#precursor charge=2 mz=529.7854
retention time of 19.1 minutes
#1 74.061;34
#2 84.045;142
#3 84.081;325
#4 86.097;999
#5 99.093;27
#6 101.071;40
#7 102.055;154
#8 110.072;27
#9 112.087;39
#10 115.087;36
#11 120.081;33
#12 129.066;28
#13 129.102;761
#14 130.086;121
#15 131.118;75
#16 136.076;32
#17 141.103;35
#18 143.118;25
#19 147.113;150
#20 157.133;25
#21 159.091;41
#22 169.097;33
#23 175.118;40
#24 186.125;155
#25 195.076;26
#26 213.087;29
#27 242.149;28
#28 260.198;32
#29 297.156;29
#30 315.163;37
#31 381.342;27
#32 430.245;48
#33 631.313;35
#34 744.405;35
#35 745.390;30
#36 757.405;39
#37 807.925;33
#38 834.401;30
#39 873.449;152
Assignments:
84.045  Imm-E-H2O
84.081  Imm-K-NH3
86.097  Imm-L/I
102.055  Imm-E
129.102  y1-H2O
130.086  y1-NH3
147.113  y1
159.091  Imm-W
169.097  b2-NH3
186.125  b2
297.156  b3-H2O
315.163  b3
430.245  y3
631.313  y5
744.405  y6
873.449  y7
Likeliest peptide: GKELSNPWK (confidence 99%)
Chemical formula: C48H75N13O14; Theoretical neutral mass: 1057.5556 Da; Precursor error: +0.6 ppm; Species: Caulobacter vibrioides; Neutral mass: 1057.556 Da

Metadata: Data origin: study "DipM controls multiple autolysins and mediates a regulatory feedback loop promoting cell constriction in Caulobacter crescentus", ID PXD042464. Species of origin: Caulobacter vibrioides. Sample conditions: strain: NA1000 derivative; material: cells; extract: anti-FLAG co-immunoprecipitation after formaldehyde crosslinking. Proteolytic enzyme: trypsin. Fragmentation: HCD; instrument: Q Exactive Plus.